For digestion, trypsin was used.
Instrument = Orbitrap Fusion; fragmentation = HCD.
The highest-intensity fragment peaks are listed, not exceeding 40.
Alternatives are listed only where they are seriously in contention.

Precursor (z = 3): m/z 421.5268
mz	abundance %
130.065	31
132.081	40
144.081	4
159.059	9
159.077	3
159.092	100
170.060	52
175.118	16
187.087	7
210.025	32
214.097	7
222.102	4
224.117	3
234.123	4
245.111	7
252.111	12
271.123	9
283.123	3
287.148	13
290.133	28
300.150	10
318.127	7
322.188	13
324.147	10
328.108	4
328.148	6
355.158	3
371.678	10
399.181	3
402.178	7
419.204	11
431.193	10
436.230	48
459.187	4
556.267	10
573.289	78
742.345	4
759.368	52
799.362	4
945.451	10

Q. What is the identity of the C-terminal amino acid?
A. R, that is, arginine.

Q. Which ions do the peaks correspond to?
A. 159.092 (immonium W), 175.118 (y1), 252.111 (internal HN), 287.148 (y4++), 290.133 (a2), 318.127 (b2), 322.188 (y2), 324.147 (internal WH), 371.678 (y5-NH3++), 399.181 (internal HNF), 419.204 (y3-NH3), 436.230 (y3), 556.267 (y4-NH3), 573.289 (y4), 742.345 (y5-NH3), 759.368 (y5), 945.451 (y6)

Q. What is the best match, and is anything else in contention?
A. WMWWHNFR 99%

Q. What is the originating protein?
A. Protein arginine N-methyltransferase 5 (PRMT5, O14744), residues 186 to 193.

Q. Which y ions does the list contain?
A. y1, y2, y3, y4, y5 and y6.

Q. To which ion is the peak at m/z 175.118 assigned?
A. That's y1 at m/z 175.118, in other words the last residue (R), charge 1+.

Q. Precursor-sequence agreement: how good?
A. Taking 421.5274 as the calculated m/z, the error equals -1.4 ppm.